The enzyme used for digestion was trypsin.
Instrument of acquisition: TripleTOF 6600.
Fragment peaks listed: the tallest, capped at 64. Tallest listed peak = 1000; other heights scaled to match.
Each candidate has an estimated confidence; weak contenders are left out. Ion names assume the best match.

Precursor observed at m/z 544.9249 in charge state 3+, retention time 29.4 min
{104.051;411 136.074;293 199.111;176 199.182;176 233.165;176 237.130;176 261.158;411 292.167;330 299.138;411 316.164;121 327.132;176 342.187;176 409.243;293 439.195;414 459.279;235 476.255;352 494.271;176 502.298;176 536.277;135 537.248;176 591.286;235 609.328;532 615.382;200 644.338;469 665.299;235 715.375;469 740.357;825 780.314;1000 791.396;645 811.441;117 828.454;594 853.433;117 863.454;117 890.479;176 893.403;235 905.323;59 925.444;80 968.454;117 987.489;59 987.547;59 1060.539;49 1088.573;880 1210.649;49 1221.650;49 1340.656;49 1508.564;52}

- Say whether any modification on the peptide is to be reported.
  No reportable modification.

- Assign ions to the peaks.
  409.24 = y3; 609.33 = y5; 740.36 = y6; 853.43 = y7; 237.13 = b2; 439.20 = b4; 665.30 = b6; 780.31 = b7; 893.40 = b8; 292.17 = y2-H2O; 104.05 = imm M; 136.07 = imm Y

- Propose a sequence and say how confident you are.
  VHSDPEDIMAEVYK
Est. probability: 99%
Next best: none close

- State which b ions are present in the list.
  b2, b4, b6, b7 and b8.

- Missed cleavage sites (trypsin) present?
  No.

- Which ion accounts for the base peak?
  The signal at m/z 780.314 is annotated b7: the first 7 residues (VHSDPED), charge 1+.